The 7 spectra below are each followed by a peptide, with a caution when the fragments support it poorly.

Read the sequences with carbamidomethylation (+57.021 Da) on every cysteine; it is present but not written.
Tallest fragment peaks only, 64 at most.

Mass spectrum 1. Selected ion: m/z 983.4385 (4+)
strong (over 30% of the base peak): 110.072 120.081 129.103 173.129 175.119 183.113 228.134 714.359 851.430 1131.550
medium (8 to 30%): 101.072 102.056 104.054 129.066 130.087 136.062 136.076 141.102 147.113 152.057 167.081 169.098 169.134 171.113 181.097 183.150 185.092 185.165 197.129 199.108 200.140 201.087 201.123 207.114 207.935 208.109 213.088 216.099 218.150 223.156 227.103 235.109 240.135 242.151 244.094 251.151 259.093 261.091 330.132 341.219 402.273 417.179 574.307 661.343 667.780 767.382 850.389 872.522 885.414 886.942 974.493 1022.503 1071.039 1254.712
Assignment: GAVLQSFAEEMEDQSS[+79.9663]PPSSAPAPDYHNRPHDALAK via the M+1 peak
Confidence: toss-up
Other candidates: GAVLQS[+79.9663]FAEEMEDQSSPPSSAPAPDYHNRPHDALAK via the M+1 peak, long shot; GAVLQSFAEEMEDQS[+79.9663]SPPSSAPAPDYHNRPHDALAK via the M+1 peak, long shot
These differ only in where the modification sits.
Ion assignments (top candidate):
  147.113 y1
  218.150 y2
  402.273 y4
  661.343 y11^2
  767.382 y13^2
  851.430 y15^2
  886.942 y16^2
  1022.503 y19^2
  1071.039 y20^2
  714.359 y20^3
  129.066 b2
  228.134 b3
  341.219 b4
  129.103 y1-H2O
  130.087 y1-NH3
  201.123 y2-NH3
  101.072 a2
  200.140 a3
  141.102 int AP-CO
  167.081 int PS-H2O
  169.098 int AP
  171.113 int AV
  185.092 int PS
  201.087 int AE
  207.114 int SF-CO
  213.088 int PD
  216.099 int QS
  235.109 int SF
  240.135 int APA
  242.151 int LQ
  244.094 int DQ
  259.093 int EE
  261.091 int EM
  330.132 int AEE
  102.056 imm E
  104.054 imm M
  110.072 imm H
  120.081 imm F
  136.076 imm Y

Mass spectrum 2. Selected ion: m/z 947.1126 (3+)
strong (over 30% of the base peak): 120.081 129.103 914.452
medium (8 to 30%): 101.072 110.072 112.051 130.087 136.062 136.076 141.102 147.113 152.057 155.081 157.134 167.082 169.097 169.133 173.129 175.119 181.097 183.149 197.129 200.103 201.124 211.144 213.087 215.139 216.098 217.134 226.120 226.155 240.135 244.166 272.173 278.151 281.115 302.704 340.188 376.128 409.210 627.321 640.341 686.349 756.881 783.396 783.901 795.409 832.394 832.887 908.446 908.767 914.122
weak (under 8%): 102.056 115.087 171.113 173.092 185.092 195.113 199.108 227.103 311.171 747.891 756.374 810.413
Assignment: ELS[+79.9663]PERGDAVDYFGPVEEVGSPRPR via the M+1 peak
Confidence: toss-up
Ion assignments:
  175.119 y1
  272.173 y2
  640.341 y12^2
  795.409 y14^2
  409.210 b4-H3PO4
  102.056 a1
  215.139 a2
  914.122 precursor-H3PO4^3
  120.081 imm F
  136.076 imm Y
  914.452 precursor-H3PO4^3 13C

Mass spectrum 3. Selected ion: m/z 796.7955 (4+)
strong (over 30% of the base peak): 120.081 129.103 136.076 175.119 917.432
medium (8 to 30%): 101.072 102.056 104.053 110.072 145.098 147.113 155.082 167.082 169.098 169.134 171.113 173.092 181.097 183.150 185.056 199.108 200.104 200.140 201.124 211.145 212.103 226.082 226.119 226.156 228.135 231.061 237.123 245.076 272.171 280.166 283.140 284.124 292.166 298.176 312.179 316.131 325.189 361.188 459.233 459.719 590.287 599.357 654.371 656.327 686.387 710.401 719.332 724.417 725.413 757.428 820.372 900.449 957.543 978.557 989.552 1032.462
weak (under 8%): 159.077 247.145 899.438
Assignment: YKDAYDDDDEDNMSTY[+79.9663]EDPTEMFHR via the M+2 peak
Confidence: long shot
Other candidates: YKDAYDDDDEDNMS[+79.9663]TYEDPTEMFHR via the M+2 peak, long shot; YKDAY[+79.9663]DDDDEDNMSTYEDPTEMFHR via the M+2 peak, long shot; YKDAYDDDDEDNMST[+79.9663]YEDPTEMFHR via the M+2 peak, long shot
These differ only in where the modification sits.
Ion assignments (top candidate):
  175.119 y1
  312.179 y2
  590.287 y4
  719.332 y5
  820.372 y6
  917.432 y7
  1032.462 y8
  292.166 b2
  102.056 imm E
  104.053 imm M
  110.072 imm H
  120.081 imm F
  136.076 imm Y

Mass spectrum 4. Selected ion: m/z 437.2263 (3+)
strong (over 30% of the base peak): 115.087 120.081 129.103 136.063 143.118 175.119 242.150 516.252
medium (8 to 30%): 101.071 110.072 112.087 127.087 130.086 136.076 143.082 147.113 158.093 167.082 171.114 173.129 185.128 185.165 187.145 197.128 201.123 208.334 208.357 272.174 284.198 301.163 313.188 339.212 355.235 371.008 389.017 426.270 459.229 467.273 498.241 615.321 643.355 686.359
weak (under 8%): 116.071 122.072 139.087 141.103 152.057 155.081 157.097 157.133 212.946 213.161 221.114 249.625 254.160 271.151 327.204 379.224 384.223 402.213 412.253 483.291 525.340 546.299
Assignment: AAVIAVAVGGTGS[+79.9663]R via the M+1 peak
Confidence: likely
Other candidates: AAVIAVAVGGT[+79.9663]GSR via the M+1 peak, long shot
These differ only in where the modification sits.
Ion assignments (top candidate):
  175.119 y1
  143.082 b2
  242.150 b3
  355.235 b4
  426.270 b5
  525.340 b6
  158.093 y1-NH3
  301.163 y3-H3PO4
  402.213 y4-H3PO4
  459.229 y5-H3PO4
  516.252 y6-H3PO4
  615.321 y7-H3PO4
  686.359 y8-H3PO4
  115.087 a2
  284.198 int AVI
  327.204 int VAVG
  112.087 imm R-NH3

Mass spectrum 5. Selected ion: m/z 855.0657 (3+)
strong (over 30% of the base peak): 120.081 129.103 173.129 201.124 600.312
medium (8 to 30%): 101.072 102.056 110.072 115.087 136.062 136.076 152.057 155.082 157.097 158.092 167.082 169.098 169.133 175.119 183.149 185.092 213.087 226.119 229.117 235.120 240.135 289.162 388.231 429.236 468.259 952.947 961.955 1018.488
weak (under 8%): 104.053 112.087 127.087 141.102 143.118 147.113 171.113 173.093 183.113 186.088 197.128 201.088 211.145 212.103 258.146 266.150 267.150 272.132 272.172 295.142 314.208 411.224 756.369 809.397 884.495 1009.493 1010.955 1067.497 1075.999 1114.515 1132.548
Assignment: SLLDIGERPGPSAGPSSSSS[+79.9663]PDVNR via the M+1 peak
Confidence: toss-up
Other candidates: SLLDIGERPGPSAGPSSSS[+79.9663]SPDVNR via the M+1 peak, long shot
These differ only in where the modification sits.
Ion assignments (top candidate):
  175.119 y1
  289.162 y2
  388.231 y3
  600.312 y5
  1010.955 y20^2
  1067.497 y21^2
  201.124 b2
  314.208 b3
  429.236 b4
  884.495 b8
  158.092 y1-NH3
  272.132 y2-NH3
  756.369 y7-H3PO4
  1114.515 y11-H3PO4
  961.955 y20-H3PO4^2
  1018.488 y21-H3PO4^2
  1075.999 y22-H3PO4^2
  1132.548 y23-H3PO4^2
  183.113 b2-H2O
  411.224 b4-H2O
  173.129 a2
  127.087 int PG-CO
  143.118 int IG-CO
  155.082 int PG
  157.097 int PS-CO
  167.082 int PS-H2O
  171.113 int IG
  185.092 int PS
  213.087 int PD
  226.119 int AGP
  229.117 int LD
  102.056 imm E
  112.087 imm R-NH3

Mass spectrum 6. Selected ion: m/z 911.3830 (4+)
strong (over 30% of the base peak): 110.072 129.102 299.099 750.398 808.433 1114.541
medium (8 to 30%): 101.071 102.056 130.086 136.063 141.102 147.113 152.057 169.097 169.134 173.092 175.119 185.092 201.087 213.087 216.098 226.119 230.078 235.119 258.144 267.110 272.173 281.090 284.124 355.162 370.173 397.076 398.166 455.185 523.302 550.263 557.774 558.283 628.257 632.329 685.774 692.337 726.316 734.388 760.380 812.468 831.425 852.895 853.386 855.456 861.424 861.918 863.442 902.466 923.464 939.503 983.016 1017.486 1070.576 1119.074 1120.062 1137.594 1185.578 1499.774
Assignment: AEKKDDDDS[+79.9663]ESADEVPVHES[+79.9663]LAPDAAQNEIEK via the M+1 peak
Confidence: long shot
Other candidates: AEKKDDDDSES[+79.9663]ADEVPVHES[+79.9663]LAPDAAQNEIEK via the M+1 peak, long shot; AEKKDDDDS[+79.9663]ES[+79.9663]ADEVPVHESLAPDAAQNEIEK via the M+1 peak, long shot
These differ only in where the modification sits.
Ion assignments (top candidate):
  147.113 y1
  632.329 y5
  760.380 y6
  831.425 y7
  902.466 y8
  1017.486 y9
  1114.541 y10
  557.774 y10^2
  1185.578 y11
  853.386 y23^3
  201.087 b2
  129.102 y1-H2O
  130.086 y1-NH3
  258.144 y2-H2O
  173.092 a2
  284.124 int APD
  355.162 int APDA
  101.071 imm Q
  102.056 imm E
  110.072 imm H

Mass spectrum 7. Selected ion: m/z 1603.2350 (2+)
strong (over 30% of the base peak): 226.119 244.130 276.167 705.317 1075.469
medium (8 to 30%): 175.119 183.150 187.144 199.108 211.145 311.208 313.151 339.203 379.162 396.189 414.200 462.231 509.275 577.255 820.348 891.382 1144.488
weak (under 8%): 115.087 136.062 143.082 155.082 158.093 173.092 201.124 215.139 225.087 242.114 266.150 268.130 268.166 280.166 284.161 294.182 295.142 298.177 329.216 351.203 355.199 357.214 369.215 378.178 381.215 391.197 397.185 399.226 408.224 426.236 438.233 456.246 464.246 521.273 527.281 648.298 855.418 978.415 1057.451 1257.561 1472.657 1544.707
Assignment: AATISTPLSASNGLDYASQLS[+79.9663]PSADGADADTR via the M+2 peak
Confidence: near certain
Ion assignments:
  175.119 y1
  276.167 y2
  391.197 y3
  462.231 y4
  577.255 y5
  648.298 y6
  705.317 y7
  820.348 y8
  891.382 y9
  978.415 y10
  1075.469 y11
  143.082 b2
  244.130 b3
  357.214 b4
  158.093 y1-NH3
  1057.451 y11-H2O
  1144.488 y12-H3PO4
  1472.657 y15-H3PO4
  226.119 b3-H2O
  339.203 b4-H2O
  426.236 b5-H2O
  527.281 b6-H2O
  115.087 a2
  155.082 int AT-H2O
  173.092 int AT
  183.150 int PL-CO
  187.144 int TI-CO
  199.108 int TP
  201.124 int IS
  211.145 int PL
  215.139 int TI
  280.166 int PLS-H2O
  298.177 int PLS
  369.215 int PLSA
  399.226 int ISTP
  456.246 int PLSAS

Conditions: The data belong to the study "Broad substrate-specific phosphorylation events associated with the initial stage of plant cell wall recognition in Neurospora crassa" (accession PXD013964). The sample was prepared from Neurospora crassa. Digestion was done with trypsin. Instrument: Q Exactive.